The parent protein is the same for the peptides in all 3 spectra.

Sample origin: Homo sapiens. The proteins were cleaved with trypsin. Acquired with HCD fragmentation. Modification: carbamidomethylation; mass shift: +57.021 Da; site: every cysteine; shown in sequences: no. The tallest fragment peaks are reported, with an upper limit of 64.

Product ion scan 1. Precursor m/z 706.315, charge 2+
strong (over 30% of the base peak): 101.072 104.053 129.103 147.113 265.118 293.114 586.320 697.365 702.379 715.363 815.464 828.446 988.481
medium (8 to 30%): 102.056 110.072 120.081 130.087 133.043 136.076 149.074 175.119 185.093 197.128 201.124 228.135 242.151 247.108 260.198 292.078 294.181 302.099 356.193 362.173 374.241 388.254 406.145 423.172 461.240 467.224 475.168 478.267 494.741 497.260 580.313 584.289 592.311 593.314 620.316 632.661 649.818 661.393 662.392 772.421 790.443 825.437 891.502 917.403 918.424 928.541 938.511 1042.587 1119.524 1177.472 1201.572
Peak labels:
m/z 147.113: y1
m/z 260.198: y2
m/z 374.241: y3
m/z 586.320: y5
m/z 715.363: y6
m/z 828.446: y7
m/z 988.481: y8
m/z 494.741: y8^2
m/z 1119.524: y9
m/z 293.114: b2
m/z 129.103: y1-18
m/z 130.087: y1-17
m/z 406.145: b3-18
m/z 102.056: a1
m/z 265.118: a2
m/z 104.053: M immonium
m/z 133.043: C(cam) immonium
m/z 136.076: Y immonium
Best match: EYMCIEPDNIK, high, 99%
Another precursor seems to contribute: KMEGDLNEMEIQLSHANR, charge 3, m/z 705.67; its peaks: y1 175.119, y4 497.260, y5 584.289, y7 825.437, b8 917.403

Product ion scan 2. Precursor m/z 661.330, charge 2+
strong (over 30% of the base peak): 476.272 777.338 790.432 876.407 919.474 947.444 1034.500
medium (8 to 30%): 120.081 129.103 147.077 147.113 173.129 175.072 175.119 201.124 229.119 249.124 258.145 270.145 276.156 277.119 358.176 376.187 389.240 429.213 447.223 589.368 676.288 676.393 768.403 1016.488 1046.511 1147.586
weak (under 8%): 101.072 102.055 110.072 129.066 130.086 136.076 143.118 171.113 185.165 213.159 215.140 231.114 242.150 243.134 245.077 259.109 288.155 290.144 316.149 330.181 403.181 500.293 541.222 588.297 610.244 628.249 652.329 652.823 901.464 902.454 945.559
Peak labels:
m/z 147.113: y1
m/z 276.156: y2
m/z 389.240: y3
m/z 476.272: y4
m/z 676.393: y6
m/z 790.432: y7
m/z 919.474: y8
m/z 1034.500: y9
m/z 1147.586: y10
m/z 175.072: b2
m/z 288.155: b3
m/z 403.181: b4
m/z 1046.511: b10
m/z 129.103: y1-18
m/z 130.086: y1-17
m/z 258.145: y2-18
m/z 330.181: y6-17^2
m/z 901.464: y8-18
m/z 902.454: y8-17
m/z 1016.488: y9-18
m/z 270.145: b3-18
m/z 147.077: a2
m/z 652.329: precursor-18^2
m/z 173.129: internal-SI-28
m/z 201.124: internal-SI
m/z 215.140: internal-LE-28
m/z 229.119: internal-ID
m/z 243.134: internal-LE
m/z 245.077: internal-DE
m/z 316.149: internal-SID
m/z 102.055: E immonium
Best match: SSIDENSISLEK, high, 99%

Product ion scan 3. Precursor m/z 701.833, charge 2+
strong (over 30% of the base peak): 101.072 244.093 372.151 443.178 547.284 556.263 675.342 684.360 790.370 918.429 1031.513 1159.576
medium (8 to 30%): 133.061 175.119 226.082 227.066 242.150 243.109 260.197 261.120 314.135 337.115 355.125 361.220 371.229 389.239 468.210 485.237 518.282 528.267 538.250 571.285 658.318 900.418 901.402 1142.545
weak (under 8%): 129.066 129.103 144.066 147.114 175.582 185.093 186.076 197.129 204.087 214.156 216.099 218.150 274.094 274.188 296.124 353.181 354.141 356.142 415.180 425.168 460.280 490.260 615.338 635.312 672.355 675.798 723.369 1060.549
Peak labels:
m/z 175.119: y1
m/z 274.188: y2
m/z 361.220: y3
m/z 490.260: y4
m/z 547.284: y5
m/z 675.342: y6
m/z 790.370: y7
m/z 918.429: y8
m/z 1031.513: y9
m/z 1159.576: y10
m/z 244.093: b2
m/z 372.151: b3
m/z 485.237: b4
m/z 658.318: y6-17
m/z 900.418: y8-18
m/z 901.402: y8-17
m/z 1142.545: y10-17
m/z 571.285: y10-18^2
m/z 635.312: y11-18^2
m/z 226.082: b2-18
m/z 227.066: b2-17
m/z 354.141: b3-18
m/z 355.125: b3-17
m/z 468.210: b4-17
m/z 216.099: a2
m/z 214.156: internal-QL-28
m/z 242.150: internal-QL
m/z 101.072: Q immonium
Best match: DQQLQDQGESVR, high, 99%

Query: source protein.
Isoform 6 of Titin (TTN, Q8WZ42-6).